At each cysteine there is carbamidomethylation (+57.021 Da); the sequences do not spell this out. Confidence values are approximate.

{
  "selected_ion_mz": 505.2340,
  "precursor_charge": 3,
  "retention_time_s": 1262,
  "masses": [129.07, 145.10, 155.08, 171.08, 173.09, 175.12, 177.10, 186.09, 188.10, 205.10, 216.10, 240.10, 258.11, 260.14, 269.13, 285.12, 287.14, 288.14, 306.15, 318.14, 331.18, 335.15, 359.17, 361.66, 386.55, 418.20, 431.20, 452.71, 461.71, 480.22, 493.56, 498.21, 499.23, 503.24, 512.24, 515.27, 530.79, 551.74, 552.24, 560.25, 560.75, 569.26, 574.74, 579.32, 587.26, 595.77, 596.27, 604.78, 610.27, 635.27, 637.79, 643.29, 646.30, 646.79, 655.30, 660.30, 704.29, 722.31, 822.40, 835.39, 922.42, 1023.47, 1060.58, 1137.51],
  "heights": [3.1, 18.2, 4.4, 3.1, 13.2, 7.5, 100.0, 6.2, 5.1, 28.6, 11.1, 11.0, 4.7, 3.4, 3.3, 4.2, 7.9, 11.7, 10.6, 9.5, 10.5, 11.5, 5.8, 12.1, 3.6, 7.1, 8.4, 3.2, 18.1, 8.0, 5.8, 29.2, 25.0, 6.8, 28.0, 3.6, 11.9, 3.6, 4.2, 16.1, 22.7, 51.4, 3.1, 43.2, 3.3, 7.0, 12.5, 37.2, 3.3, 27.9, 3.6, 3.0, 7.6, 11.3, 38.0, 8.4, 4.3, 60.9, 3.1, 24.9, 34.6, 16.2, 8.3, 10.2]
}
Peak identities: 175.12 is y(1), 335.15 is y(2), 498.21 is y(3), 635.27 is y(4), 318.14 is y(4)^2+, 722.31 is y(5), 361.66 is y(5)^2+, 835.39 is y(6), 418.20 is y(6)^2+, 922.42 is y(7), 461.71 is y(7)^2+, 1023.47 is y(8), 512.24 is y(8)^2+, 1137.51 is y(9), 569.26 is y(9)^2+, 604.78 is y(10)^2+, 655.30 is y(11)^2+, 205.10 is b(2), 306.15 is b(3), 704.29 is y(5)-18, 452.71 is y(7)-18^2+, 503.24 is y(8)-18^2+, 560.25 is y(9)-18^2+, 560.75 is y(9)-17^2+, 595.77 is y(10)-18^2+, 596.27 is y(10)-17^2+, 646.30 is y(11)-18^2+, 646.79 is y(11)-17^2+, 288.14 is b(3)-18, 359.17 is b(4)-18, 177.10 is a(2), 499.23 is precursor-18^3+, 145.10 is int(TA-28), 155.08 is int(TA-18), 173.09 is int(TA), 186.09 is int(AN), 188.10 is int(NT-28), 216.10 is int(NT), 269.13 is int(TAN-18), 287.14 is int(TAN)
Top hit: GFTANTSLSHYCR
Estimated confidence: confident
Modifications: only the fixed ones; Elemental formula: C64H96N20O21S; Theoretical neutral mass: 1512.6780 Da; Precursor mass error: +1.5 ppm; Explained intensity: 82%; Bond coverage: 11 of 12; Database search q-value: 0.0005; Organism: Arabidopsis thaliana; Observed mass: 1512.680 Da; Specificity: one end was not made by the enzyme; Residues the ladder does not order: G1-F2

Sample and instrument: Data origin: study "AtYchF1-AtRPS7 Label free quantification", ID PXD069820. organism=Arabidopsis thaliana. Experimental condition: material: whole seedlings; time: 11 days old. Protein cleavage by trypsin. Tandem mass spectra were obtained on Orbitrap Fusion Lumos by means of HCD fragmentation.